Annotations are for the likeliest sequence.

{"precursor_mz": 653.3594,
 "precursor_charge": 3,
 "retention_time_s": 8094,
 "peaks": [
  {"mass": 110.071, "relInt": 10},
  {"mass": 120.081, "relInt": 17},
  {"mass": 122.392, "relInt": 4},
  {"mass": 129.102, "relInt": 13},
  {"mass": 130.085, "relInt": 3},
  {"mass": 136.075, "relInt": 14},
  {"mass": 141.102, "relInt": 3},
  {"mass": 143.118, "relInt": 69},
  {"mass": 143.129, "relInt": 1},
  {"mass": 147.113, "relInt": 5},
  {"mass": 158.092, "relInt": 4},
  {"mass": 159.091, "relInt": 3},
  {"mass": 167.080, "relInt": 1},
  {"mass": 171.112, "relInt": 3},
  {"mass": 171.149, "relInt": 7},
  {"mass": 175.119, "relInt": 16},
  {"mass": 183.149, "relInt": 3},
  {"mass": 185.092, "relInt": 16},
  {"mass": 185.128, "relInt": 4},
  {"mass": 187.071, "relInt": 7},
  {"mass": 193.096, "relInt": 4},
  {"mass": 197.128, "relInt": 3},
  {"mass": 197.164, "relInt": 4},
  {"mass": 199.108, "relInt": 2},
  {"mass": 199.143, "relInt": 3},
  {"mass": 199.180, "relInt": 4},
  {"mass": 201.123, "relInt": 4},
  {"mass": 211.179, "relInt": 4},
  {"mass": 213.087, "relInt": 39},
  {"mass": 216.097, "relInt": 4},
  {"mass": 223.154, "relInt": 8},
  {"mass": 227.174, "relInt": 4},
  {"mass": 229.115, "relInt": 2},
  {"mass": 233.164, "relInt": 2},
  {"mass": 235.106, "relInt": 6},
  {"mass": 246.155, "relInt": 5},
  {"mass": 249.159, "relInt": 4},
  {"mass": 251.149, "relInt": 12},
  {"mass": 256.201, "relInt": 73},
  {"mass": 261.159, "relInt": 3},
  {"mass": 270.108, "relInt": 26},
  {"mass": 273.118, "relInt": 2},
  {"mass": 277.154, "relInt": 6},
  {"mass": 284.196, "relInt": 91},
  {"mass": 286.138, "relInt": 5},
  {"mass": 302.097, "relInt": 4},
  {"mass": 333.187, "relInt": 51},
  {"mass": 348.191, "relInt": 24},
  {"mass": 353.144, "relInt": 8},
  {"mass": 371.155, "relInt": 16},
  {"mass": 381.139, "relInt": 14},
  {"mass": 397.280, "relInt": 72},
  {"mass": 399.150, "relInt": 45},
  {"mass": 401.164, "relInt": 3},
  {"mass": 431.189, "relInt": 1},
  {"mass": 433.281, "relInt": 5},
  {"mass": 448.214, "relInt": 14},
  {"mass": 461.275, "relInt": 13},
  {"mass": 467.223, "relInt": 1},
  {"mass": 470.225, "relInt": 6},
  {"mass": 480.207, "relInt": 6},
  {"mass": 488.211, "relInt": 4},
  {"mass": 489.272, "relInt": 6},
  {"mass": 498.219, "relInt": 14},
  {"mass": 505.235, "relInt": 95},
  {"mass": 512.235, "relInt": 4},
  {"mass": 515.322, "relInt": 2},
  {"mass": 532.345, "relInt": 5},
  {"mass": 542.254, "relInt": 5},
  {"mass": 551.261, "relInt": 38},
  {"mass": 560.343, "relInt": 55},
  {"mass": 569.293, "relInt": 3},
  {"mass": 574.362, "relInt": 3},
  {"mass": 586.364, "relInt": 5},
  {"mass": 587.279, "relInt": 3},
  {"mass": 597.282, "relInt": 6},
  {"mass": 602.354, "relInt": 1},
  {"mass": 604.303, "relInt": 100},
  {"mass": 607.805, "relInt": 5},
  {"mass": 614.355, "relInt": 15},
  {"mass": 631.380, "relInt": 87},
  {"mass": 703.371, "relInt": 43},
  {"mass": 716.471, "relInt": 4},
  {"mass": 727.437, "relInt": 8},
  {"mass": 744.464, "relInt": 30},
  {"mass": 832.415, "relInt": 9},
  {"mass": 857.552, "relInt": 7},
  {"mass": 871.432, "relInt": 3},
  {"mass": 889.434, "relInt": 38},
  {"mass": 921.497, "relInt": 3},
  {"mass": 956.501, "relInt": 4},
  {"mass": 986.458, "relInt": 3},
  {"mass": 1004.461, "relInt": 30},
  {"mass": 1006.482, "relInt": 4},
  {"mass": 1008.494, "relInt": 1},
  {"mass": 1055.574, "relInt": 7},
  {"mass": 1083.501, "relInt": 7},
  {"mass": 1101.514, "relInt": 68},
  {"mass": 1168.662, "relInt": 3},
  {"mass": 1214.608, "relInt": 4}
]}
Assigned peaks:
175.119	y(1)
246.155	y(2)
333.187	y(3)
448.214	y(4)
505.235	y(5)
604.303	y(6)
703.371	y(7)
832.415	y(8)
889.434	y(9)
1004.461	y(10)
1101.514	y(11)
551.261	y(11)^2
1214.608	y(12)
607.805	y(12)^2
171.112	b(1)
284.196	b(2)
397.280	b(3)
560.343	b(4)
631.380	b(5)
744.464	b(6)
857.552	b(7)
158.092	y(1)-NH3
431.189	y(4)-NH3
216.097	y(4)-NH3^2
488.211	y(5)-NH3
587.279	y(6)-NH3
871.432	y(9)-H2O
986.458	y(10)-H2O
1083.501	y(11)-H2O
542.254	y(11)-H2O^2
143.118	a(1)
256.201	a(2)
532.345	a(4)
716.471	a(6)
171.149	int. VV-CO
185.092	int. PD-CO
185.128	int. AI
187.071	int. GE
199.143	int. VV
199.180	int. LI-CO
201.123	int. EV-CO
213.087	int. PD
227.174	int. LI
229.115	int. EV
235.106	int. YA
249.159	int. IY-CO
270.108	int. PDG
277.154	int. IY
286.138	int. GEV
302.097	int. DGE
348.191	int. IYA
399.150	int. PDGE
401.164	int. DGEV
461.275	int. LIYA
498.219	int. PDGEV
597.282	int. PDGEVV
136.075	imm. Y
Suggested sequence: (+57.02)-LLIYAILPDGEVVGDSAR
Certainty: 90%
Modified residues: carbamidomethylation on the N-terminus; Precursor mass error: +2.2 ppm; Protein match: Alpha-2-macroglobulin (A2M, Q7SIH1); Location: 540-557; Species: Bos taurus; Observed mass: 1957.056 Da

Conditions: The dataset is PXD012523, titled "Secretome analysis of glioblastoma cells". This sample is of Homo sapiens origin. For digestion, trypsin was used. Instrument: Q Exactive, HCD.